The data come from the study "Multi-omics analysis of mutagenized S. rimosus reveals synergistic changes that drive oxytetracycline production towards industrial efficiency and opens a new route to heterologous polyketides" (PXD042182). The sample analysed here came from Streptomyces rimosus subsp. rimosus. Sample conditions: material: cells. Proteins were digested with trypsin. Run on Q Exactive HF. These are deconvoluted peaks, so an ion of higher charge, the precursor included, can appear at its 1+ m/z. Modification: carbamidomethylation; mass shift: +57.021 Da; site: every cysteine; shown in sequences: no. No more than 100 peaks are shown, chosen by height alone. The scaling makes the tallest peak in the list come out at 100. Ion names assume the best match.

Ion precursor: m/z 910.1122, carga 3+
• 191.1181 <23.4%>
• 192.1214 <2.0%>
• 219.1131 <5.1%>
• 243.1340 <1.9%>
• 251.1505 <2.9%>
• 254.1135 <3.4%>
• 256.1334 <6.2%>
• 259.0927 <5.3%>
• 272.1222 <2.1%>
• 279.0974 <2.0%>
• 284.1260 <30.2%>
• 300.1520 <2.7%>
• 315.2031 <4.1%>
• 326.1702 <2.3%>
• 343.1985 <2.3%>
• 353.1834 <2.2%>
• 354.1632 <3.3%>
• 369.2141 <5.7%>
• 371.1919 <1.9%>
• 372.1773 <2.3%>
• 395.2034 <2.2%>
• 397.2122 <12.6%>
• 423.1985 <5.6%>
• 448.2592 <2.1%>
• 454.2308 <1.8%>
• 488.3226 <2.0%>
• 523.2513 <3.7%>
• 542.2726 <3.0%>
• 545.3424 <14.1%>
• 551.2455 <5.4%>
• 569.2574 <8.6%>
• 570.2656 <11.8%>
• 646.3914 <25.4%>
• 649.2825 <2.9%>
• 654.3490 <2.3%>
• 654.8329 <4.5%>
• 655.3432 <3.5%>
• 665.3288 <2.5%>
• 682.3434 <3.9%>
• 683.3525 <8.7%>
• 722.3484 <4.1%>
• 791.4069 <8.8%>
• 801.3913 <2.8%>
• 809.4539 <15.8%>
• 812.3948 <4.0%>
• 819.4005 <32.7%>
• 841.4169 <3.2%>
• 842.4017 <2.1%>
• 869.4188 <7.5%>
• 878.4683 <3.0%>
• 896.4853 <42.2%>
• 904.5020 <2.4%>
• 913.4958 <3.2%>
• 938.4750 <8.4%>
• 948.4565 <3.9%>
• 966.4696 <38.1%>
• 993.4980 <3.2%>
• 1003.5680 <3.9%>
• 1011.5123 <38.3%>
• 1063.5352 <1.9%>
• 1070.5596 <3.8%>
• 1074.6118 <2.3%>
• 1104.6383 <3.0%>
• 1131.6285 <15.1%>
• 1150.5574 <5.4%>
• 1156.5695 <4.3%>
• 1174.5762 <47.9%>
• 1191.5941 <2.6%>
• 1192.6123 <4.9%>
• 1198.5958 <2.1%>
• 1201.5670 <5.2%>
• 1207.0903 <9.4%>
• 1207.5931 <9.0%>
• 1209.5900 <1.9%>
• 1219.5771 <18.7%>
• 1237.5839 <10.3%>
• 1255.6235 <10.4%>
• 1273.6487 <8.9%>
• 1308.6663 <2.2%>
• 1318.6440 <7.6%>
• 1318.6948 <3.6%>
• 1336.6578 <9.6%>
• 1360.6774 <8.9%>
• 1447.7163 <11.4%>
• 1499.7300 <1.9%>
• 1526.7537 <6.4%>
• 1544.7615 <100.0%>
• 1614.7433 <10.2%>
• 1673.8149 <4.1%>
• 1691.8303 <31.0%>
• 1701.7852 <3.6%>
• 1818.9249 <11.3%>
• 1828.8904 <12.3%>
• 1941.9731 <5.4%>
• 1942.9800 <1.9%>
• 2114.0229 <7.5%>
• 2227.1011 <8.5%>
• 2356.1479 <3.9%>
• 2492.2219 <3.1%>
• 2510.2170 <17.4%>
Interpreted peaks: 191.1181 a2, 192.1214 a2 13C, 219.1131 b2, 243.1340 EI internal, 251.1505 LH internal, 254.1135 PSS-H2O internal, 272.1222 PSS internal, 279.0974 YD internal, 284.1260 PGE internal, 371.1919 PSSV internal, 397.2122 PGEI internal, 423.1985 GDLH internal, 454.2308 PGEIG internal, 488.3226 y4, 545.3424 y5, 569.2574 PGEIGD internal, 646.3914 y6, 649.2825 PSSVYD internal, 809.4539 y7, 878.4683 y8-H2O, 896.4853 y8, 993.4980 y9-H2O, 1011.5123 y9, 1156.5695 y10-H2O, 1174.5762 y10, 1207.0903 y22^2, 1207.5931 y22^2 13C, 1255.6235 y23^2, 1273.6487 y11, 1360.6774 y12, 1447.7163 y13, 1526.7537 y14-H2O, 1544.7615 y14, 1673.8149 y15-H2O, 1691.8303 y15, 1828.8904 y16, 1941.9731 y17, 1942.9800 y17 13C, 2114.0229 y19, 2227.1011 y20, 2356.1479 y21, 2492.2219 y23-H2O, 2510.2170 y23
Candidate: AFPGEIGDLHFPSSVYDSYTGSLLR
Confidence in the match: 99%
Modified residues: none; Elemental formula: C125H182N30O39; Theoretical neutral mass: 2727.3180 Da; Precursor error: -1.2 ppm; Matched intensity: 62%; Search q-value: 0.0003; Protein match: D-glycero-alpha-D-manno-heptose 1-phosphate guanylyltransferase (hddC2, A0ABY3ZGF4); Protein positions: 515-539; Taxon: Streptomyces rimosus; Precursor neutral mass: 2727.315 Da